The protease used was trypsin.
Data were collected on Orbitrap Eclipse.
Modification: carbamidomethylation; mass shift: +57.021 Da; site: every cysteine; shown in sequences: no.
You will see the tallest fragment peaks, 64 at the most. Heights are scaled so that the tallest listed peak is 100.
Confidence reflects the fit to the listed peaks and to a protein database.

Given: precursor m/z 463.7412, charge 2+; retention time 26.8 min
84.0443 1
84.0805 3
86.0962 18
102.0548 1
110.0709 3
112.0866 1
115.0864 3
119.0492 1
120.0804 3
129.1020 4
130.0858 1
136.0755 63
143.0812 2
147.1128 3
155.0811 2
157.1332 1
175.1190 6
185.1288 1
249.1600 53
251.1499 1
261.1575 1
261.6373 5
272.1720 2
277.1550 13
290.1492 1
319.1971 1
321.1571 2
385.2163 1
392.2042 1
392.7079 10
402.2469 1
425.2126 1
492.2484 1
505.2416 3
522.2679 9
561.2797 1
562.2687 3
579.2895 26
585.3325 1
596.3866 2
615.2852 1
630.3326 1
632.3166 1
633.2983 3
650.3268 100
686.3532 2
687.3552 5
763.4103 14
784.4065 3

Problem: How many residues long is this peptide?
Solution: 8 residues.

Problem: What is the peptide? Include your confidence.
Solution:
  YLAGPSYR, probability 0.99

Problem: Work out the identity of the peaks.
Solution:
y1: 175.1190
y3: 425.2126
y4: 522.2679
y4^2: 261.6373
y5: 579.2895
y5^2: 290.1492
y6: 650.3268
y7: 763.4103
b2: 277.1550
y2-17: 321.1571
y4-17: 505.2416
y5-18: 561.2797
y6-18: 632.3166
y6-17: 633.2983
a2: 249.1600
int(GP): 155.0811
int(LA-28): 157.1332
int(LA): 185.1288
Imm-L/I: 86.0962
Imm-R-17: 112.0866
Imm-Y: 136.0755

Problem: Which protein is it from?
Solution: Pre-mRNA processing splicing factor PRP8 (PRP8, A0A125YYU2), residues 419 to 426.

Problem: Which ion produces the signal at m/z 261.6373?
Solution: That's y4^2 at m/z 261.6373, in other words the last 4 residues (PSYR), charge 2+.

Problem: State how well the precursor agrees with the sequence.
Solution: With a calculated m/z of 463.7402, the error comes to +2.2 ppm.

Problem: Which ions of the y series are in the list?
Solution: y1, y3, y4, y5, y6 and y7.